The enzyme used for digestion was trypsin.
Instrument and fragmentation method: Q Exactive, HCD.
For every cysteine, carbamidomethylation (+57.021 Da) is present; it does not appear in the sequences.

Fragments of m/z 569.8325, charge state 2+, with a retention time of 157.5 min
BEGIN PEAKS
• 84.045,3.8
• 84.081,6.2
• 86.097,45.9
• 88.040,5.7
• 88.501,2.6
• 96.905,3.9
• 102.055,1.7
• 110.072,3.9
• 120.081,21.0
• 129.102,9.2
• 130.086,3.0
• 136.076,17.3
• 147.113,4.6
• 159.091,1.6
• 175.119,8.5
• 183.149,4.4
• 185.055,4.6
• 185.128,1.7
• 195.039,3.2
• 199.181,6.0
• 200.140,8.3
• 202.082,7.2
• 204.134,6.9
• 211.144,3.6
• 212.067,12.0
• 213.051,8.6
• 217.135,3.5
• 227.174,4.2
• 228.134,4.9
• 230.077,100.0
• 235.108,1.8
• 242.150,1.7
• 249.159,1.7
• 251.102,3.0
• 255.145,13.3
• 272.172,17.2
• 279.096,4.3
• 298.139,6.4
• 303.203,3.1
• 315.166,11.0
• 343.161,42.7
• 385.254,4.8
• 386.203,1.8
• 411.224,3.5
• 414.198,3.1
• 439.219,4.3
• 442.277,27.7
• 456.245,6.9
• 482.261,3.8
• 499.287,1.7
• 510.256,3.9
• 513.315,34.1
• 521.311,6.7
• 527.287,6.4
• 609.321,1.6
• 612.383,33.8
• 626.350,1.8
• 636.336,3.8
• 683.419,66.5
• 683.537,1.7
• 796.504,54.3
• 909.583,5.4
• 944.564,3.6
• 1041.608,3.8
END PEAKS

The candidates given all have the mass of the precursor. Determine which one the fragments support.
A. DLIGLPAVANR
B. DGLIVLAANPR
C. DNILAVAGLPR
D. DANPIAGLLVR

Answer: C
Matched b and y ions stand at 1 for A, 2 for B, 14 for C and 1 for D.

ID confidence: confident
Assigned peaks: 86.097: imm L/I; 88.040: a1+; 175.119: y1+; 183.149: internal LP-CO; 185.128: internal LA; 199.181: internal IL-CO; 200.140: internal NI-CO; 202.082: a2+; 211.144: internal LP; 212.067: b2-H2O+; 213.051: b2-NH3+; 227.174: internal IL; 228.134: internal NI; 230.077: b2+; 242.150: internal AVA; 255.145: y2-NH3+; 272.172: y2+; 315.166: a3+; 343.161: b3+; 385.254: y3+; 439.219: b4-NH3+; 442.277: y4+; 456.245: b4+; 499.287: a5+; 510.256: b5-NH3+; 513.315: y5+; 527.287: b5+; 609.321: b6-NH3+; 612.383: y6+; 626.350: b6+; 683.419: y7+; 796.504: y8+; 909.583: y9+